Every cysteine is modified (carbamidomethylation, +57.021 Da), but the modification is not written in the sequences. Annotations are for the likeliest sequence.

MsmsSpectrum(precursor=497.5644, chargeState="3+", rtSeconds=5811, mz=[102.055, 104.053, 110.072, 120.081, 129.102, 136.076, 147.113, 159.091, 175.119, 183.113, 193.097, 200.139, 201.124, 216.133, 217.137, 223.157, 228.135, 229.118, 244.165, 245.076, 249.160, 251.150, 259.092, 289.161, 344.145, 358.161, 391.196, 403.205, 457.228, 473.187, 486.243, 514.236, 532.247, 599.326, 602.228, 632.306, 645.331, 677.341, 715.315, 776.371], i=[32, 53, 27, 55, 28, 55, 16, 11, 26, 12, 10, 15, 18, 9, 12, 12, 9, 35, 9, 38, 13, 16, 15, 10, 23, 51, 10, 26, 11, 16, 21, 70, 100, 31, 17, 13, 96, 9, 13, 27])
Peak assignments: y4 = 532.247, y5 = 645.331, y4-H2O = 514.236, Imm-M = 104.053, b3 = 358.161, int DE = 245.076, b2 = 229.118, Imm-E = 102.055, y6 = 776.371, y1 = 175.119, y3 = 403.205, int DEV = 344.145, a2 = 201.124, int DEVE = 473.187, int EE = 259.092, b6 = 715.315, b4 = 457.228, y2 = 289.161
Possible peptides:
#1 IDEVEEMLT[+27.9949]NNR [90%]
Calculated mass: 1489.6719 Da
Error: -0.3 ppm
Share of listed intensity explained: 62%
Cleavages seen: 9 of 11
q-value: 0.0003
From protein: NADH dehydrogenase [ubiquinone] iron-sulfur protein 2, mitochondrial (Ndufs2, Q91WD5)
Order not shown by the fragments: I1-D2

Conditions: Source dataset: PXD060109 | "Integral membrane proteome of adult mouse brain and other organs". The sample under study is from Mus musculus. The sample: genotype: wild type; material: heart; extract: integral membrane fraction (carbonate-extracted); time: adult. The peptides come from proteins digested with trypsin.